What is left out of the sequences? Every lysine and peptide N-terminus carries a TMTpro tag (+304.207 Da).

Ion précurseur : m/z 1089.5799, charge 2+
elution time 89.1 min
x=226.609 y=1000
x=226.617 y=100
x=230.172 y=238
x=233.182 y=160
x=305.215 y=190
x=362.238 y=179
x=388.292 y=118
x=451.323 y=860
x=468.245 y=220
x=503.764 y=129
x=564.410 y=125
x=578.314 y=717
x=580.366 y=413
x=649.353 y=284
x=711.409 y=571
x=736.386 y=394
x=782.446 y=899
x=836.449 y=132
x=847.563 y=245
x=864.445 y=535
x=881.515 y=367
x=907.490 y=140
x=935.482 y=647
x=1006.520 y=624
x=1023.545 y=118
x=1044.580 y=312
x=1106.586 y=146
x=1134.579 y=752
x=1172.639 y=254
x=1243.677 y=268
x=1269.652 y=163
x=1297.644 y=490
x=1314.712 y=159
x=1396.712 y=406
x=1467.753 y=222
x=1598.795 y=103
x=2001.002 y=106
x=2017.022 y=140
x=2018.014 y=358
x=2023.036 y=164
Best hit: GTDASQAAQYVAMEK
P(correct): 0.99
Modified residues: only the fixed ones | Theoretical neutral mass: 2177.1284 Da | Mass error: +7.7 ppm | Bond coverage: 13 of 14 | Neutral mass: 2177.145 Da
Peaks accounted for: y4 (782.446), y1 (451.323), b9 (1134.579), b3 (578.314), b7 (935.482), b8 (1006.520), y3 (711.409), b6 (864.445), b10 (1297.644), y2 (580.366), b11 (1396.712), b5 (736.386), y5 (881.515), y6 (1044.580), b4 (649.353), y8 (1243.677), y7 (1172.639), b12 (1467.753), tag ion (305.215), b1 (362.238), a10 (1269.652), y9 (1314.712), a9 (1106.586), a7 (907.490), a6 (836.449), b13 (1598.795)

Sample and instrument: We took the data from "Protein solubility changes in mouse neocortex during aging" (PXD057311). The sample material stems from Mus musculus. Conditions of this sample: run type: fraction series; material: neocortex; fraction: basic pH fraction 64. Protease used: trypsin. Note that the data were acquired on Orbitrap Exploris 480 with HCD fragmentation.